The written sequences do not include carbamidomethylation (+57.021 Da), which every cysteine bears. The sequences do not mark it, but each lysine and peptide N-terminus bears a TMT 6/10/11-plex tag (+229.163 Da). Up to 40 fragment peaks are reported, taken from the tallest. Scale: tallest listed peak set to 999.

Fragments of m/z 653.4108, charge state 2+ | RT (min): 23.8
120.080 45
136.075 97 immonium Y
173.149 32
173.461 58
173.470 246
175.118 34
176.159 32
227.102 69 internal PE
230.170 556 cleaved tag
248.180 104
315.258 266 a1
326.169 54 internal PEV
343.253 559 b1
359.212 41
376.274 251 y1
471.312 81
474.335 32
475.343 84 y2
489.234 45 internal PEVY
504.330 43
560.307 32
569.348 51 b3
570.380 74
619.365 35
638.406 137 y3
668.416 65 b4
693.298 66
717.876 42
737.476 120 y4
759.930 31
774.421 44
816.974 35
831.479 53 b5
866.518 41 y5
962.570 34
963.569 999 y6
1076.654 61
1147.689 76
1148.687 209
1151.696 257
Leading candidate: LPEVYVK, 99%
Calculated mass: 1304.8110 Da
Bond coverage: 6 of 6
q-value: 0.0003
From protein: Sm domain-containing protein (CTHT_0032950, G0S5H2)
Observed mass: 1304.807 Da
Order not shown by the fragments: none

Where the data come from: The material is from Thermochaetoides thermophila. Recorded for this sample: strain: CGMCC 3.17990; material: mycelium; medium: CCM medium; time: 3 days growth; temperature: 30, 50 and 55 °C mixed in one TMT set; fraction: 13. The enzyme used for digestion was trypsin. The peptide ions were fragmented by HCD; the mass spectrometer was Q Exactive Plus.